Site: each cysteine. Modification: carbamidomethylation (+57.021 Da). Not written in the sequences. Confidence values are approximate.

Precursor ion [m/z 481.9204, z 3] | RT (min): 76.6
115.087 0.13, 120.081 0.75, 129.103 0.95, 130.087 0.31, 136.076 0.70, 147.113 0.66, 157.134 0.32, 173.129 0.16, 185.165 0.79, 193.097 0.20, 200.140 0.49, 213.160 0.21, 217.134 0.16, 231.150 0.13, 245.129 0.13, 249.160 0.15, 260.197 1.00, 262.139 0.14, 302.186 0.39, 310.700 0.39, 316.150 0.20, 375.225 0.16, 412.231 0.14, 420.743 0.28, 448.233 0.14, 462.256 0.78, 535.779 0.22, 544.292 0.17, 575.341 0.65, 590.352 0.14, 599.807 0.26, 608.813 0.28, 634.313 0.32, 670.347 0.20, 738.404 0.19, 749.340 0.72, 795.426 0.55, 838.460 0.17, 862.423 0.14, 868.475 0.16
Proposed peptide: NLEQEADRLIDK (prob. 0.90)
Modified residues: none
Calculated mass: 1442.7365 Da
Bonds covered: 5 of 11
Protein match: Laminin subunit alpha-2 (Lama2, Q60675)
Residues: 2097-2108
Order not shown by the fragments: N1-L2, Q4-L9
Peak assignments: y1 = 147.113 | y2 = 262.139 | y3 = 375.225 | y9²⁺ = 544.292 | y10²⁺ = 608.813 | y1-H2O = 129.103 | y1-NH3 = 130.087 | y9-NH3²⁺ = 535.779 | y10-H2O²⁺ = 599.807 | a2 = 200.140
Probably mixed in: KKFPFGYISDLK [z=3] - y2 = 260.197 | y4 = 462.256 | y5 = 575.341 | y6 = 738.404 | y7 = 795.426 | b7 = 868.475

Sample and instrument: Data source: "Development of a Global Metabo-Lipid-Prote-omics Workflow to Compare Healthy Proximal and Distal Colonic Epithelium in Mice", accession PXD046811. Sample organism: Mus musculus. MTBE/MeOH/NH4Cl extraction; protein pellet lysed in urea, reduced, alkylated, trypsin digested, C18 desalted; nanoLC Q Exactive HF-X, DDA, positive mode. The sample: genotype: wild type; health: healthy. Enzymatic digestion was performed using trypsin. Spectra were recorded on Q Exactive HF-X using HCD fragmentation.